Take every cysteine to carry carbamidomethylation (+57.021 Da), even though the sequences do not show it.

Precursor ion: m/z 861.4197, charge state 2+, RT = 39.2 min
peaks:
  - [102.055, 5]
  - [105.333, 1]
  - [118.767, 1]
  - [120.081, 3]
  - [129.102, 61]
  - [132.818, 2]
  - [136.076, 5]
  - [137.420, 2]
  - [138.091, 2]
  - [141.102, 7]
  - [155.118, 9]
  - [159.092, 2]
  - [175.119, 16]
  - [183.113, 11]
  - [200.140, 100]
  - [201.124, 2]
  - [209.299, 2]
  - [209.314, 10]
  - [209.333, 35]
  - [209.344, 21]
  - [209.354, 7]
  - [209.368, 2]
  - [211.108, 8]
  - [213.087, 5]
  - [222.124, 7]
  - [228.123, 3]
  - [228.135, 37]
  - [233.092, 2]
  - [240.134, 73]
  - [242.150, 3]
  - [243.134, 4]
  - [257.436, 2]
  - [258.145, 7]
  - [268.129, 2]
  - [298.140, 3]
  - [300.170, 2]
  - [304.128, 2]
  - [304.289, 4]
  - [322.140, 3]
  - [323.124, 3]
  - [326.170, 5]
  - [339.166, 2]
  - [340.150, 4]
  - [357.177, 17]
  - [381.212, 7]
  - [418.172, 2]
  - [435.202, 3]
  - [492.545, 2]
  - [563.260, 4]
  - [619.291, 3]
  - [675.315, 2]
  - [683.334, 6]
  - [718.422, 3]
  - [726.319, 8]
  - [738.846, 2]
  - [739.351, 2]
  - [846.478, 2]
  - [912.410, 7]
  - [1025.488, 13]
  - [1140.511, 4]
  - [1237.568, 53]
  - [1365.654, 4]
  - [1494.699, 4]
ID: NIEKPDLWYQMER (prob. 0.99)
Modified residues: none; Calculated monoisotopic mass: 1720.8243 Da; Precursor error: +0.3 ppm; Matched intensity: 65%; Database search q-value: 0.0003; Observed mass: 1720.825 Da; Stretches of unproven order: N1-I2, M11-E12
Peak labels:
- 200.140: a2+
- 240.134: internal-EK-H2O
- 1237.568: y9+
- 228.135: b2+
- 357.177: b3+
- 175.119: y1+
- 1025.488: y7+
- 211.108: b2-NH3+
- 726.319: y5+
- 258.145: internal-EK
- 912.410: y6+
- 683.334: y10++
- 326.170: internal-PDL
- 136.076: immonium Y
- 213.087: internal-PD
- 102.055: immonium E
- 243.134: internal-IE
- 1365.654: y10+
- 563.260: y4+
- 1140.511: y8+
- 340.150: b3-NH3+
- 1494.699: y11+
- 619.291: y9++
- 435.202: y3+
- 159.092: immonium W
- 739.351: y11-NH3++
- 300.170: internal-LW
- 675.315: internal-PDLWY
- 738.846: y11-H2O++
- 339.166: b3-H2O+
- 418.172: y3-NH3+

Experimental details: Sample species: Macrostomum lignano. Recorded for this sample: strain: DV1. Digestion of the proteins employed trypsin. Acquisition details: instrument Q Exactive, fragmentation HCD.